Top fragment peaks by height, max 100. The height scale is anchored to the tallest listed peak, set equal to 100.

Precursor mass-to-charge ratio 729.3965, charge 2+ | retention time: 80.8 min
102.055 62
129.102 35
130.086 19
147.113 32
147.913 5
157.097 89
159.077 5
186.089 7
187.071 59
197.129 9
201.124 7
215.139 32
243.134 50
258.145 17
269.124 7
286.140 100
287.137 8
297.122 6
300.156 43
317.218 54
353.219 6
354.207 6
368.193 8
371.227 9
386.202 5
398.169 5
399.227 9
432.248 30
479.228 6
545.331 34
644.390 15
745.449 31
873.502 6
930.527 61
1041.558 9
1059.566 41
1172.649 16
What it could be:
1. VGELEGQTVLDGLK - 0.99
PTMs: none
Molecular formula: C63H108N16O23
Theoretical neutral mass: 1456.7773 Da
Error: +0.8 ppm
Matched intensity: 95%
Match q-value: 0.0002
Precursor neutral mass: 1456.778 Da
Stretches of unproven order: V1-G2, G12-L13
Explained peaks:
y1: 147.113
y3: 317.218
y4: 432.248
y5: 545.331
y6: 644.390
y7: 745.449
y8: 873.502
y9: 930.527
y10: 1059.566
y11: 1172.649
b2: 157.097
b3: 286.140
b4: 399.227
y1-NH3: 130.086
y10-H2O: 1041.558
a2: 129.102
a3: 258.145
a4: 371.227
internal GE-CO: 159.077
internal GQ: 186.089
internal GE: 187.071
internal TV: 201.124
internal EL-CO: 215.139
internal EL: 243.134
internal GQT-H2O: 269.124
internal GQT: 287.137
internal GEL: 300.156
internal GQTV: 386.202
immonium E: 102.055

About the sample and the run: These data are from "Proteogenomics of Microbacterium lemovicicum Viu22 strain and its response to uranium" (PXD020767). The biological source of the sample is Microbacterium sp. LEw-1055. Recorded for this sample: strain: Viu22. Proteins were digested with trypsin. Instrument = Q Exactive HF.